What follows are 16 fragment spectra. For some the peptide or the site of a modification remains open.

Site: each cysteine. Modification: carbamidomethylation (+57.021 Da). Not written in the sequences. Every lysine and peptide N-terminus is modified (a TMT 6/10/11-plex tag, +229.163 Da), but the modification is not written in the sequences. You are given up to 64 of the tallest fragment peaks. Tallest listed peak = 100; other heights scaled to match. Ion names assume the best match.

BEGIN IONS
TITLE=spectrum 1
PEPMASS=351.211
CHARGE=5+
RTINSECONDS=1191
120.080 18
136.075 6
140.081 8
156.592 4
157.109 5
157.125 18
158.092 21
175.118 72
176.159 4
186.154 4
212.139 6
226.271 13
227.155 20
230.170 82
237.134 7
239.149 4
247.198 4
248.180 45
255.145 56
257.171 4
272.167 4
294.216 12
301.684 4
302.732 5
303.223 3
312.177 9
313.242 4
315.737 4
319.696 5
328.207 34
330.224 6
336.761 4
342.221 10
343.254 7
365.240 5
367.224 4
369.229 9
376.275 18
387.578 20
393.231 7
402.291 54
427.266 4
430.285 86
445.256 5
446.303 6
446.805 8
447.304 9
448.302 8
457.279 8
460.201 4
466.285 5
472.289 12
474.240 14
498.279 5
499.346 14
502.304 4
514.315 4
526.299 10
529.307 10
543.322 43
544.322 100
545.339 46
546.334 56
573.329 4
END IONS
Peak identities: no ion series assigned
Candidates, best first: unassigned

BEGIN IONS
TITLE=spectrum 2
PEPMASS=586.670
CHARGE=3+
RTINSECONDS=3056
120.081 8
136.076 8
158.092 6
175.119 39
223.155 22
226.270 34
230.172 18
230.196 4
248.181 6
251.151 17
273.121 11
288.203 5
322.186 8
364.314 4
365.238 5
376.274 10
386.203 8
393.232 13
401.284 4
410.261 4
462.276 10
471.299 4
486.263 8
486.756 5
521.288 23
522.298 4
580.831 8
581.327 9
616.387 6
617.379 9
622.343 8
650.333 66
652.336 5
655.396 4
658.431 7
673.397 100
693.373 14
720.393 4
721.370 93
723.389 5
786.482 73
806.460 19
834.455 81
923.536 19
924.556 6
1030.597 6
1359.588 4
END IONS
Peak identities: no ion series assigned
Candidates, best first: unidentified

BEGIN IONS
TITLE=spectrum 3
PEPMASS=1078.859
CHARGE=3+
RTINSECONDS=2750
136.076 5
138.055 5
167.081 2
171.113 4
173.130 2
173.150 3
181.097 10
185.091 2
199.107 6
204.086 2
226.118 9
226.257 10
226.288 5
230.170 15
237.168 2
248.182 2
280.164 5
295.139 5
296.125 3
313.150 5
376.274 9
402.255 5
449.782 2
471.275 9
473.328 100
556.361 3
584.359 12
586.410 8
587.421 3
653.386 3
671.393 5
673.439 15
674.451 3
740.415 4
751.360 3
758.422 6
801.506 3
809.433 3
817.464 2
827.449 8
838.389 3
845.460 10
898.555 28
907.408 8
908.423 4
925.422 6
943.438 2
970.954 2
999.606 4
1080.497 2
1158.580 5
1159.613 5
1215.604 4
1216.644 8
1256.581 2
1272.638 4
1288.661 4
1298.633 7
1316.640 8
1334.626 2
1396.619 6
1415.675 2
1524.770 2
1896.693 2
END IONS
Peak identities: no ion series assigned
Candidates, best first: no peptide assigned

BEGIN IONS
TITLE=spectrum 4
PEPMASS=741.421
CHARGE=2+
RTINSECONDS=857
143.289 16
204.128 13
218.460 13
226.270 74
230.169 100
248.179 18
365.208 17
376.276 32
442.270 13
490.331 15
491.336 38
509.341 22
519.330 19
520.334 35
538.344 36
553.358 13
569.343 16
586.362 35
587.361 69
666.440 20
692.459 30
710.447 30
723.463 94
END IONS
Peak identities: no ion series assigned
Candidates, best first: not identified

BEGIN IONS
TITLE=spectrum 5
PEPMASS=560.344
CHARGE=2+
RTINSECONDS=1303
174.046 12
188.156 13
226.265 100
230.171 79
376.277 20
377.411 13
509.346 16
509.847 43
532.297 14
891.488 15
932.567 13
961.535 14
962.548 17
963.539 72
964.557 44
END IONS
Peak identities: no ion series assigned
Candidates, best first: unknown

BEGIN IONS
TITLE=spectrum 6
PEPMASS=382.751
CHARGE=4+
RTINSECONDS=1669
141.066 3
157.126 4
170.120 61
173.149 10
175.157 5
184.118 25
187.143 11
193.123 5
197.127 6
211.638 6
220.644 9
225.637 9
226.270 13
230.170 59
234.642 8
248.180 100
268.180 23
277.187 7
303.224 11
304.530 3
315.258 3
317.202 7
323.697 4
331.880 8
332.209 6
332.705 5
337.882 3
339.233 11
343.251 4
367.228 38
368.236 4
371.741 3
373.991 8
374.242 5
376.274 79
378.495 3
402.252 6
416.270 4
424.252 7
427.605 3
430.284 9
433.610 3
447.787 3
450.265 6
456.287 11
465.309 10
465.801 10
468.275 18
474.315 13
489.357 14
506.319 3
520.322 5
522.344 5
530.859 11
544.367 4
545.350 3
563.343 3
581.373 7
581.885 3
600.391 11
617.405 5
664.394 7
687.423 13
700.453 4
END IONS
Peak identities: no ion series assigned
Candidates, best first: none found

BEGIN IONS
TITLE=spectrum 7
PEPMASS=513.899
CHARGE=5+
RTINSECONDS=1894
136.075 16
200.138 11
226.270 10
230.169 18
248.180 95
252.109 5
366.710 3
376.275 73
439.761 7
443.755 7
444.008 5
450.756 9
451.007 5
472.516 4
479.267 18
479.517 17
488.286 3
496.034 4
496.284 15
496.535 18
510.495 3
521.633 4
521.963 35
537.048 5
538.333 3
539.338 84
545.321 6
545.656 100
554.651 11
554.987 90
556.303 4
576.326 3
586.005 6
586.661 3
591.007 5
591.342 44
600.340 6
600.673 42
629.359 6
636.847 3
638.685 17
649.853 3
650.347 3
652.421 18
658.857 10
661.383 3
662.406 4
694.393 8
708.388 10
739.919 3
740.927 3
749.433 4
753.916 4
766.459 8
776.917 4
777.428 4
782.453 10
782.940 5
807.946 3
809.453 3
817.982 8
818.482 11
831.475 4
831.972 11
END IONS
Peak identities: no ion series assigned
Candidates, best first: unidentified

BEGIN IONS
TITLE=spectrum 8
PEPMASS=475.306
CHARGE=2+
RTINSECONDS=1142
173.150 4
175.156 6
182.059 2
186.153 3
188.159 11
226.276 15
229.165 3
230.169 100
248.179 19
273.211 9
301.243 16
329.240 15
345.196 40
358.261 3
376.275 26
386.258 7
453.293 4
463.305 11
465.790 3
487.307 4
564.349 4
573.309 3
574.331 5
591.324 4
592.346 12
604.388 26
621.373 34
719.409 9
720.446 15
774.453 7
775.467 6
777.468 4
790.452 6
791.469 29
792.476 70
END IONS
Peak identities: no ion series assigned
Candidates, best first: unidentified

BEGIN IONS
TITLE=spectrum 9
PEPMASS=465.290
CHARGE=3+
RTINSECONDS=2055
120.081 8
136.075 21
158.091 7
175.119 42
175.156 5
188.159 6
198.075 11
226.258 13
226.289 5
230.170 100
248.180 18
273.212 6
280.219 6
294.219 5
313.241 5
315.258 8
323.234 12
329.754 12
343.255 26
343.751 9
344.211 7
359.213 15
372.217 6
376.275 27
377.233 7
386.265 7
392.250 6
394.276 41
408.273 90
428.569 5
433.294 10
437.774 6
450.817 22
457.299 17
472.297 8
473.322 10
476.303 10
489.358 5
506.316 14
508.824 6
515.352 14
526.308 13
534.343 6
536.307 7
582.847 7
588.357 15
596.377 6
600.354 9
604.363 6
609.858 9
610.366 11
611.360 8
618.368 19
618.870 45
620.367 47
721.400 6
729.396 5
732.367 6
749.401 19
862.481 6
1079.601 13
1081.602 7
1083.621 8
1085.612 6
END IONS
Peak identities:
- imm. Y, 136.075
- y_1-NH3, 158.091
- y_1, 175.119
- whole tag, 230.170
- a_1, 315.258
- y_3(2+), 323.234
- b_1, 343.255
- b_2, 506.316
- y_2-NH3, 515.352
- y_6(2+), 526.308
- b_3, 620.367
- b_4-NH3, 732.367
- b_4, 749.401
- b_5, 862.481
Candidates, best first:
- LYNELKR [moderate]

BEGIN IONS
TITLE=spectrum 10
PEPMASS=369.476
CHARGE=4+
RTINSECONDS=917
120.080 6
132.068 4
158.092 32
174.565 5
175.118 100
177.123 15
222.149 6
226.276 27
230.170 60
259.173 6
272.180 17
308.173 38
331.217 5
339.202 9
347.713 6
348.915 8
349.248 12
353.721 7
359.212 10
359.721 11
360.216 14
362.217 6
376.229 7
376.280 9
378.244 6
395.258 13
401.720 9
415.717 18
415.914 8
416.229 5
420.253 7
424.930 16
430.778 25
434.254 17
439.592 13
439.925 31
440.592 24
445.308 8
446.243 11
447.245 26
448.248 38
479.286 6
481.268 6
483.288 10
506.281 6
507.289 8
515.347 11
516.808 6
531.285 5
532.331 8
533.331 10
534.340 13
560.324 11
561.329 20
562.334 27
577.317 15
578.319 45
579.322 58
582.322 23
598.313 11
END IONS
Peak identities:
- y_1-NH3, 158.092
- y_1, 175.118
- b_2(2+), 222.149
- whole tag, 230.170
- b_4(2+), 308.173
- y_5(2+), 395.258
- b_7(2+), 415.717
- y_6(2+), 430.778
- y_7-H2O(2+), 479.286
- b_3-NH3, 483.288
- y_2-NH3, 515.347
- b_4-NH3, 598.313
Candidates, best first:
- GRGDASGLKR [moderate]

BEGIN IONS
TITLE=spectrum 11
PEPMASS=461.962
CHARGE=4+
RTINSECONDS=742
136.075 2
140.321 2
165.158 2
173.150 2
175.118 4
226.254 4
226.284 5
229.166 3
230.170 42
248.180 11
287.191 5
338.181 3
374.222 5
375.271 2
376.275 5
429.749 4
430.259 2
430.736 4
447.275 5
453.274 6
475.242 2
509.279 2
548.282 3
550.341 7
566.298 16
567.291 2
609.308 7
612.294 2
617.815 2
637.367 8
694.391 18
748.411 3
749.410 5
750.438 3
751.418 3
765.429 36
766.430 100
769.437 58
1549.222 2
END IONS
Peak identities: no ion series assigned
Candidates, best first: no confident match

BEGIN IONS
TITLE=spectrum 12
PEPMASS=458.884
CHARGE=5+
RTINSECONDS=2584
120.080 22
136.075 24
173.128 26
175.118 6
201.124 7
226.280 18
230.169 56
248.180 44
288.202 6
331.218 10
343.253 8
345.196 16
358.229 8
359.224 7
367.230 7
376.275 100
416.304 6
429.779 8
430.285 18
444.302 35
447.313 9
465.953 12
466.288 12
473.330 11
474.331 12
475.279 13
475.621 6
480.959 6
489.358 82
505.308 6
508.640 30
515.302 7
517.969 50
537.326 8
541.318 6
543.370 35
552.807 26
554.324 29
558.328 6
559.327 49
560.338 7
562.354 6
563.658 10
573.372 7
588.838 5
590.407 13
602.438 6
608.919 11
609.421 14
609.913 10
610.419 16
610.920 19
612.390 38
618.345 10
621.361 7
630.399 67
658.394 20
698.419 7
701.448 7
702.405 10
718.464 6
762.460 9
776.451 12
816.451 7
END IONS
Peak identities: no ion series assigned
Candidates, best first: unassigned

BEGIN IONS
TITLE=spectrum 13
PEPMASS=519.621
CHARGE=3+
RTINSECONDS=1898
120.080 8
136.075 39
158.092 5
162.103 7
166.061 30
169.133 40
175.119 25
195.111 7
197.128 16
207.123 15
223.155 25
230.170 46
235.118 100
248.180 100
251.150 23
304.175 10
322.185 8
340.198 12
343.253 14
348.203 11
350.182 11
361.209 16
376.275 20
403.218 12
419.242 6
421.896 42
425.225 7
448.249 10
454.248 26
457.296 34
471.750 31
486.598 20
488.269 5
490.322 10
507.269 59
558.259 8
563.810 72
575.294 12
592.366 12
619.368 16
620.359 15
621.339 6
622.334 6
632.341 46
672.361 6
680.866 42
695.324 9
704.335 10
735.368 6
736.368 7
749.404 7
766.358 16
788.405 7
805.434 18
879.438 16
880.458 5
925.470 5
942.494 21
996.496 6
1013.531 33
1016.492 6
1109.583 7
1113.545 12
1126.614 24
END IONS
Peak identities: no ion series assigned
Candidates, best first: none found

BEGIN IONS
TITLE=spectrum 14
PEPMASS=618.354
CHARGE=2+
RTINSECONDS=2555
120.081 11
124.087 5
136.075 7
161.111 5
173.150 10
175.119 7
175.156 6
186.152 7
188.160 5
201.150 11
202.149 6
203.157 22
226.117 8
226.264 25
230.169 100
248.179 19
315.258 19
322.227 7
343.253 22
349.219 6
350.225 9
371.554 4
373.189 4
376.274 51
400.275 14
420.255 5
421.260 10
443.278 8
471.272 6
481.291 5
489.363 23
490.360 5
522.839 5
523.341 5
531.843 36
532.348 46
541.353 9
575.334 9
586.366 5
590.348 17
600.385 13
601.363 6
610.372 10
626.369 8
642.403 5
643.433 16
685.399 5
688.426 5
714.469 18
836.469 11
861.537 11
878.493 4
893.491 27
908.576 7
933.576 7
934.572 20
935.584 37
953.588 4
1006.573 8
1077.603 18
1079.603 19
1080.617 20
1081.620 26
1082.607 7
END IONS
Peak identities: no ion series assigned
Candidates, best first: no confident match

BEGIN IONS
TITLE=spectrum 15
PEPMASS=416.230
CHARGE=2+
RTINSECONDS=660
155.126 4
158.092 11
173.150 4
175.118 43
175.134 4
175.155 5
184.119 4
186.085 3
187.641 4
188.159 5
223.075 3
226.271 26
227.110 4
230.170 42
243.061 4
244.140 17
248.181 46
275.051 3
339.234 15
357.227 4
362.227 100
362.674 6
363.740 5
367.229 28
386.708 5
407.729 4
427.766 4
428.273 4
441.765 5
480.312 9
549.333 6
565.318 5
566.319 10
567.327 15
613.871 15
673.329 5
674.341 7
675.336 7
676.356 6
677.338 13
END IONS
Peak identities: no ion series assigned
Candidates, best first: unidentified

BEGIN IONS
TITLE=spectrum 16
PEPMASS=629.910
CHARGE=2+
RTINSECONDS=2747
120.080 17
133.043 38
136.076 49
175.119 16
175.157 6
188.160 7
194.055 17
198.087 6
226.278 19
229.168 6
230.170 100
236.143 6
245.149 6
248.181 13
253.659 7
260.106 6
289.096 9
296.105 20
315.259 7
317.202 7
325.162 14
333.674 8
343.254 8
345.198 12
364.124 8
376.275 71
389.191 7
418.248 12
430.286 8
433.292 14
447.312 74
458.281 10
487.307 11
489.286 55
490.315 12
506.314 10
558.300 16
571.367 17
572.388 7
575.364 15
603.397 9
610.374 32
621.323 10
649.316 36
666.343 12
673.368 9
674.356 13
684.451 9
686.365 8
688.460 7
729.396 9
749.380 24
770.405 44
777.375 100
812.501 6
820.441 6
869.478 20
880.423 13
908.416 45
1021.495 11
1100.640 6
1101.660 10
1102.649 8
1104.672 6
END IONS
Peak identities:
- whole tag, 230.170
- a_1, 317.202
- b_1, 345.198
- y_1, 376.275
- a_2, 430.286
- y_2, 447.312
- b_2, 458.281
- b_3, 571.367
- y_4, 575.364
- b_4, 684.451
- y_5, 688.460
- b_6, 812.501
Candidates, best first:
- DLLIGAAK [moderate]

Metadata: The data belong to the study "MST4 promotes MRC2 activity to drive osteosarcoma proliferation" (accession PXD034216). Organism of origin: Homo sapiens. Sample conditions: strain: SaOS-2; material: osteosarcoma cells; tmt mix: MST4 overexpression and empty vector control, three replicates each. Protein digestion was performed with trypsin. Data were collected with HCD fragmentation on Orbitrap Fusion.